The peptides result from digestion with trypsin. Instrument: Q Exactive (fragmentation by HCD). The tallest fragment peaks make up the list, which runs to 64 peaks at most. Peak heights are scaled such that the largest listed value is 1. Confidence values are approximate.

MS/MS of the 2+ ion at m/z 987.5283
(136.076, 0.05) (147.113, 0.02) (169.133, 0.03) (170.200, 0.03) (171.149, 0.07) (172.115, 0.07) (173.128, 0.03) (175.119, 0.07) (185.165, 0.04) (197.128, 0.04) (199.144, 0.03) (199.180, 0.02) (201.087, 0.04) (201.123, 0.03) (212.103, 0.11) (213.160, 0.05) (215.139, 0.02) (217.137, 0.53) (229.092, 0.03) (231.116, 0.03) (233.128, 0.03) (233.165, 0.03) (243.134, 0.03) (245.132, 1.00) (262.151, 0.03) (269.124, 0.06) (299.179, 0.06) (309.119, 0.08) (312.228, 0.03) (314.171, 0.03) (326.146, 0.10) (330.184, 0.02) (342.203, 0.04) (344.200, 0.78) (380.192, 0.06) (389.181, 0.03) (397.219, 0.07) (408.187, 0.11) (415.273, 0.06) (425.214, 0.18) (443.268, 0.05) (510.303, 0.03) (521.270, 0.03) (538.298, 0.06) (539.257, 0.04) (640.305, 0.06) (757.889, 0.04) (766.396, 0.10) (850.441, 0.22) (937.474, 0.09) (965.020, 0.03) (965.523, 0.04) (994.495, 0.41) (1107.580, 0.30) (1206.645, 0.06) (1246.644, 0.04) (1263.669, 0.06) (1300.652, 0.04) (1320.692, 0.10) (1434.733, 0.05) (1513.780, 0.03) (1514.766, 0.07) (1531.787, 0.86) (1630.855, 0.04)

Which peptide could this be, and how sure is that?
- MIVVPNGGVIGSPITNYSR: almost certain

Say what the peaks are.
y1 = 175.12, y2 = 262.15, y3 = 425.21, y4 = 539.26, y5 = 640.31, y7 = 850.44, y8 = 937.47, y9 = 994.50, y10 = 1107.58, y11 = 1206.65, y12 = 1263.67, y13 = 1320.69, y14 = 1434.73, y15 = 1531.79, y15^2+ = 766.40, y16 = 1630.86, b2 = 245.13, b3 = 344.20, b4 = 443.27, y3-NH3 = 408.19, y12-NH3 = 1246.64, y15-H2O = 1513.78, y15-NH3 = 1514.77, y15-NH3^2+ = 757.89, a2 = 217.14, a4 = 415.27, int VP-CO = 169.13, int VV-CO = 171.15, int IV-CO = 185.17, int VP = 197.13, int VV = 199.14, int PN = 212.10, int IV = 213.16, int IT = 215.14, int NGG = 229.09, int PNG = 269.12, int IVV = 312.23, int PNGG = 326.15, int PNGGVI = 538.30, imm Y = 136.08

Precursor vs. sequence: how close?
The m/z calculates to 987.5275, so the error is +0.8 ppm.

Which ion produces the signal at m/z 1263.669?
Ion: y12. m/z: 1263.669. Corresponds to the last 12 residues (GVIGSPITNYSR), charge 1+.

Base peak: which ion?
The m/z 245.132 peak is b2, meaning the first 2 residues (MI), charge 1+.

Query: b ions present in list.
b2, b3 and b4.